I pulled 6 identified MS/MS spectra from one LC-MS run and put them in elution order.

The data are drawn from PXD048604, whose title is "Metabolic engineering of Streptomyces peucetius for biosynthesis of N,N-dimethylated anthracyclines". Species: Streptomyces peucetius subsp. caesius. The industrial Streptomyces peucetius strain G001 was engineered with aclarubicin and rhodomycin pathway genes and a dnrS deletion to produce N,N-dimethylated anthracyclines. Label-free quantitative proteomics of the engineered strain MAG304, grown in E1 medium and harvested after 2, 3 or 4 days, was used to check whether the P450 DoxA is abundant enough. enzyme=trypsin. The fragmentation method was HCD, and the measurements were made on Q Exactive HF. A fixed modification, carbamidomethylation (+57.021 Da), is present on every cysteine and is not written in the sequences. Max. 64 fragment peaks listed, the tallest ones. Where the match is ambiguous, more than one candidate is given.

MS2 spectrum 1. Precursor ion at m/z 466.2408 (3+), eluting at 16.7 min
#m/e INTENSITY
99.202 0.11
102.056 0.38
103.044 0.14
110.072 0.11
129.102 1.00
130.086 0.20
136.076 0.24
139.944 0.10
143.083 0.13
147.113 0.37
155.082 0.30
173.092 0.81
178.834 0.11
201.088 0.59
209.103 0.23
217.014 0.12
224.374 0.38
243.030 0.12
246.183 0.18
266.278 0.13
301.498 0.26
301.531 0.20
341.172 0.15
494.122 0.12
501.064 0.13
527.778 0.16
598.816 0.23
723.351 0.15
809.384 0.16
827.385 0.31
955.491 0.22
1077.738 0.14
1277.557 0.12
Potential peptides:
1. AEAAVKAEHDEVK, probability 0.99
Modified residues: none
From protein: Protein translocase subunit SecA (secA, A0ABY6I8V9)
Taxon: Streptomyces peucetius
Order not shown by the fragments: A1-E2, A7-E11
Identified fragments: [(102.056, "immonium E"), (110.072, "immonium H"), (129.102, "y1-H2O"), (130.086, "y1-NH3"), (143.083, "int AA"), (147.113, "y1"), (173.092, "a2"), (201.088, "b2"), (246.183, "y2"), (527.778, "y9^2+"), (598.816, "y11^2+"), (809.384, "y7-H2O"), (827.385, "y7"), (955.491, "y8")]

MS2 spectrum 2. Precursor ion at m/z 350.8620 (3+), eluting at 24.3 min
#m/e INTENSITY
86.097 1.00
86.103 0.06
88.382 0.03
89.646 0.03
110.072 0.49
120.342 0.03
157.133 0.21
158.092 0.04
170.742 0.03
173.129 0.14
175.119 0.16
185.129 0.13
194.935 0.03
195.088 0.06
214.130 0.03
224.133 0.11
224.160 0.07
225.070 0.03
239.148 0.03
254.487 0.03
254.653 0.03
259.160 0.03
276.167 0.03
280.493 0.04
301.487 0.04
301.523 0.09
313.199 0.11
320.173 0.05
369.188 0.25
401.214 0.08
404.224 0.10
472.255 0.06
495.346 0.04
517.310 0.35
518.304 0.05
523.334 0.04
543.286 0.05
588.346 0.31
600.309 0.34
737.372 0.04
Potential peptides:
1. LSLHGAAPER, probability 0.99
Modified residues: none
Order not shown by the fragments: L1-L3, P8-E9
Identified fragments: [(86.097, "immonium L/I"), (110.072, "immonium H"), (158.092, "y1-NH3"), (173.129, "a2"), (175.119, "y1"), (195.088, "int HG"), (369.188, "y7^2+"), (401.214, "y3"), (472.255, "y4"), (543.286, "y5"), (600.309, "y6"), (737.372, "y7")]

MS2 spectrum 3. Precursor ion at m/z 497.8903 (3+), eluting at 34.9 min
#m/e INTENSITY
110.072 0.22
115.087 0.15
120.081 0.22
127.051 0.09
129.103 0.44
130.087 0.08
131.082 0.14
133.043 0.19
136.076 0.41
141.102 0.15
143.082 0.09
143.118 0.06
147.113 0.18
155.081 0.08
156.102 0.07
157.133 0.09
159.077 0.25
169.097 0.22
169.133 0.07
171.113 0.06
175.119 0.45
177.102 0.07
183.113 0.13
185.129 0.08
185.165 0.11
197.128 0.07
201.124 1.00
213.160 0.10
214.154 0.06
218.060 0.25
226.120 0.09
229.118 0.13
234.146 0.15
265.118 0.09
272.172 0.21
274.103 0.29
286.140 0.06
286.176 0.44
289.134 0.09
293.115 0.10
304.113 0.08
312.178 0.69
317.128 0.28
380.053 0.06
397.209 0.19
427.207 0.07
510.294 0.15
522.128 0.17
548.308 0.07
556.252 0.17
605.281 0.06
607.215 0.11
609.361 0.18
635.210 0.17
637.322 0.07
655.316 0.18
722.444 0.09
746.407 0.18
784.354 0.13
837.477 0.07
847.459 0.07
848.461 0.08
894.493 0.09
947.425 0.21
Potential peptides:
1. DLCGVYEVEDHR, probability 0.99
Modified residues: only the fixed ones
From protein: Helix-turn-helix domain-containing protein (OGH68_15385, A0ABY6I7K5)
Taxon: Streptomyces peucetius
Order not shown by the fragments: D1-L2, C3-V5
Identified fragments: [(110.072, "immonium H"), (133.043, "immonium C(cam)"), (136.076, "immonium Y"), (175.119, "y1"), (201.124, "a2"), (229.118, "b2"), (312.178, "y2"), (317.128, "int CGV"), (427.207, "y3"), (556.252, "y4"), (655.316, "y5"), (784.354, "y6"), (947.425, "y7")]

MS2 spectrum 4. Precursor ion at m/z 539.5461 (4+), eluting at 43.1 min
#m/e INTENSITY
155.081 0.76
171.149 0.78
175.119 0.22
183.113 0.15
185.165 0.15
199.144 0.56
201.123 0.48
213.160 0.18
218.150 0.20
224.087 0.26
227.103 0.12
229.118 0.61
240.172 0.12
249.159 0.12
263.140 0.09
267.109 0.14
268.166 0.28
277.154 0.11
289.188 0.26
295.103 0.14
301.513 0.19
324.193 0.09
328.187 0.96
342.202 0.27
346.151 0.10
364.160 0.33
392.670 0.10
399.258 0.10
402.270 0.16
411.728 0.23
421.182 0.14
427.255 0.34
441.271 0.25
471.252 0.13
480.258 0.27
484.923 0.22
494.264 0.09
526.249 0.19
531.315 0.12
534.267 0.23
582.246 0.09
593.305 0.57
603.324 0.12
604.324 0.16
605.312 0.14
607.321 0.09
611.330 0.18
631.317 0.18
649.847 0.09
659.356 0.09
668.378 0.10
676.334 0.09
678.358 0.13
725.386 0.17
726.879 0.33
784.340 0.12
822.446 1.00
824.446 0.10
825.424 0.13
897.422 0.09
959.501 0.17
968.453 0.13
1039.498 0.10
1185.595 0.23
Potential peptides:
1. VVEVLYPGLPEHPGHEIAAK, probability 0.99
Modified residues: none
Order not shown by the fragments: L5-Y6, P10-E11, A19-K20
Identified fragments: [(155.081, "int PG"), (171.149, "a2"), (185.165, "int VL-CO"), (199.144, "b2"), (201.123, "y2-NH3"), (213.160, "int VL"), (218.150, "y2"), (227.103, "int PE"), (229.118, "int VE"), (249.159, "int LY-CO"), (267.109, "int EH"), (268.166, "int PGL"), (277.154, "int LY"), (289.188, "y3"), (324.193, "int EVL-H2O"), (328.187, "b3"), (342.202, "int EVL"), (346.151, "int PEH-H2O"), (364.160, "int PEH"), (399.258, "a4"), (402.270, "y4"), (411.728, "y8^2+"), (421.182, "int EHPG"), (427.255, "b4"), (441.271, "int VEVL"), (471.252, "y9-H2O^2+"), (480.258, "y9^2+"), (484.923, "y14^3+"), (494.264, "int PGLPE"), (531.315, "y5"), (534.267, "int PGHEI"), (593.305, "y11^2+"), (631.317, "int PGLPEH"), (649.847, "y12^2+"), (668.378, "y6"), (678.358, "y13^2+"), (725.386, "y7"), (726.879, "y14^2+"), (822.446, "y8"), (959.501, "y9"), (1185.595, "y11")]

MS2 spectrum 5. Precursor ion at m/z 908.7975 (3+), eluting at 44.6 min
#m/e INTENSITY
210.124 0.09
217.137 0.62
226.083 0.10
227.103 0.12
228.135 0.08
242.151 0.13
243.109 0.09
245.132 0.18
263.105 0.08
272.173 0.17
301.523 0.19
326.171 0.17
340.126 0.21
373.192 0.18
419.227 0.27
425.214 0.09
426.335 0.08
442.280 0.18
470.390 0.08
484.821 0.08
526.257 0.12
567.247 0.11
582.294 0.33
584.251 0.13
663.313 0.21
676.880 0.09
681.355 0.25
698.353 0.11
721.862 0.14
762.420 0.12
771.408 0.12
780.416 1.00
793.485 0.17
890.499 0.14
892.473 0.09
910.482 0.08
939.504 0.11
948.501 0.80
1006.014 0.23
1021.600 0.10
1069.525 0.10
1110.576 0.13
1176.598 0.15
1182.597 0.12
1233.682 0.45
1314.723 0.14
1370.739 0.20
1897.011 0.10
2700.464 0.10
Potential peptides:
1. MLQNNLDPEVAEHPDKLVVYGGTGK, probability 0.90
Modified residues: none
From protein: Urocanate hydratase (hutU, A0ABY6I677)
Taxon: Streptomyces peucetius
Order not shown by the fragments: M1-L2, N4-L6, P8-E12, P14-D15, K16-L17, G21-K25
Identified fragments: [(217.137, "a2"), (227.103, "int PE"), (228.135, "int NL"), (242.151, "int LQ"), (243.109, "int QN"), (245.132, "b2"), (326.171, "int LDP"), (373.192, "b3"), (419.227, "y5"), (582.294, "y6"), (584.251, "b5-NH3"), (663.313, "int PEVAEH"), (676.880, "y13-H2O^2+"), (681.355, "y7"), (762.420, "y8-H2O"), (780.416, "y8"), (939.504, "y18-H2O^2+"), (948.501, "y18^2+"), (1006.014, "y19^2+"), (1021.600, "y10"), (1110.576, "y21-H2O^2+"), (1176.598, "y22^2+"), (1233.682, "y12"), (1370.739, "y13")]

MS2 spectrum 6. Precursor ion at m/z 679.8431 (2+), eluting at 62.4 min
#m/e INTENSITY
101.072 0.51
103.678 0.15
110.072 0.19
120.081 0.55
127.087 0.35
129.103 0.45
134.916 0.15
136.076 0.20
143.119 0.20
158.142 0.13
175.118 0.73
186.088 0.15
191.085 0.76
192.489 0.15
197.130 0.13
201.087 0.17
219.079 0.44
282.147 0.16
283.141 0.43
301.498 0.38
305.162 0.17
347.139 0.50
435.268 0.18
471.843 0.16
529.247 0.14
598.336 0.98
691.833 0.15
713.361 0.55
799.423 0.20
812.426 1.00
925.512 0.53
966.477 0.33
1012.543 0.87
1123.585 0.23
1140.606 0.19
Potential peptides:
1. M(+15.99)AQSIVDYIFR, probability 0.99
Modified residues: oxidation on M1
From protein: Vitamin B12-dependent ribonucleotide reductase (OGH68_27705, A0ABY6ICZ3)
Taxon: Streptomyces peucetius
Order not shown by the fragments: M1-A2, I9-F10
Identified fragments: [(101.072, "immonium Q"), (120.081, "immonium F"), (136.076, "immonium Y"), (175.118, "y1"), (191.085, "a2"), (219.079, "b2"), (283.141, "b3-CH4SO"), (305.162, "y2-NH3"), (347.139, "b3"), (435.268, "y3"), (529.247, "b5-H2O"), (598.336, "y4"), (713.361, "y5"), (812.426, "y6"), (925.512, "y7"), (1012.543, "y8"), (1123.585, "y9-NH3"), (1140.606, "y9")]